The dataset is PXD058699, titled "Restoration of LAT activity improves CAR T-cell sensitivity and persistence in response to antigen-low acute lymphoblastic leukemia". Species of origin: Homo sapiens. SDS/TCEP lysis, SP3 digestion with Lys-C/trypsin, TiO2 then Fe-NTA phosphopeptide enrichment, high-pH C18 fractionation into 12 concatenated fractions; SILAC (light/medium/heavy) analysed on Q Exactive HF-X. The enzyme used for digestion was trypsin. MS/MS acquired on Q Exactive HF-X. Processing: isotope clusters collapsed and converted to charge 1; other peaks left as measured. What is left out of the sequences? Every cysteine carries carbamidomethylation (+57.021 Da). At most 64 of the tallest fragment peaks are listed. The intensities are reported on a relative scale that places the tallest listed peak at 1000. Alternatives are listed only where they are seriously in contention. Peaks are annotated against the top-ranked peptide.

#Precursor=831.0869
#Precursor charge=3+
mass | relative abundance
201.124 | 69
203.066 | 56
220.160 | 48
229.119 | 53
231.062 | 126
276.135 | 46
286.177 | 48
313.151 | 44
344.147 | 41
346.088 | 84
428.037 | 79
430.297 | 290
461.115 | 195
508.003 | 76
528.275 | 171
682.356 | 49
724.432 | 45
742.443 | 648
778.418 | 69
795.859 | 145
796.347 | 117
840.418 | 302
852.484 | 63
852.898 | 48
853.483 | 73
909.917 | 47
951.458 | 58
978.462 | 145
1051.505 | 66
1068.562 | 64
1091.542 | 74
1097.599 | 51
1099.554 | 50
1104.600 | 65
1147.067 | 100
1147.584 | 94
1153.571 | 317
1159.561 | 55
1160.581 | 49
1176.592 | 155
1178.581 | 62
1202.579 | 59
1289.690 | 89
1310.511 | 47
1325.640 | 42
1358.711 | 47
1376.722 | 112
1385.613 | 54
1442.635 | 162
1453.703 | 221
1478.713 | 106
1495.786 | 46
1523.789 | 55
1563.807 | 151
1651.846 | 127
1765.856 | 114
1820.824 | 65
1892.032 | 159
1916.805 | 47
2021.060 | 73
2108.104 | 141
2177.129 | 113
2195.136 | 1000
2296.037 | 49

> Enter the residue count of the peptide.
A total of 23 residues.

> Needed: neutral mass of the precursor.
2490.239 Da, i.e. (m/z − 1.00728) × 3.

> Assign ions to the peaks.
| m/z | ion |
|---|---|
| 528.28 | y4 |
| 840.42 | y7 |
| 1202.58 | y10 |
| 1147.07 | y21^2 |
| 286.18 | b3 |
| 778.42 | b8 |
| 1176.59 | b12 |
| 1289.69 | b13 |
| 1376.72 | b14 |
| 1523.79 | b15 |
| 1651.85 | b16 |
| 220.16 | y2-H3PO4 |
| 430.30 | y4-H3PO4 |
| 742.44 | y7-H3PO4 |
| 951.46 | y8-NH3 |
| 1104.60 | y10-H3PO4 |
| 1892.03 | y18-H3PO4 |
| 2021.06 | y19-H3PO4 |
| 1051.51 | y19-NH3^2 |
| 2108.10 | y20-H3PO4 |
| 2195.14 | y21-H3PO4 |
| 1159.56 | b12-NH3 |
| 1358.71 | b14-H2O |
| 1495.79 | a15 |
| 201.12 | int LS |
| 229.12 | int DL |
| 276.14 | int FQ |
| 313.15 | int QPS |

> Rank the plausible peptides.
{"VVSSEGGR(+6)PSVDLSFQPSQPLS(ph)K(+4)": "99%"}

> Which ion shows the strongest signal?
You are looking at y21-H3PO4 at m/z 2195.136, which corresponds to the last 21 residues (SSEGGRPSVDLSFQPSQPLSK), charge 1+ after loss of phosphoric acid.

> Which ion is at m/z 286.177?
The m/z 286.177 peak is b3, meaning the first 3 residues (VVS), charge 1+.

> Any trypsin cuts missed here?
The peptide contains none.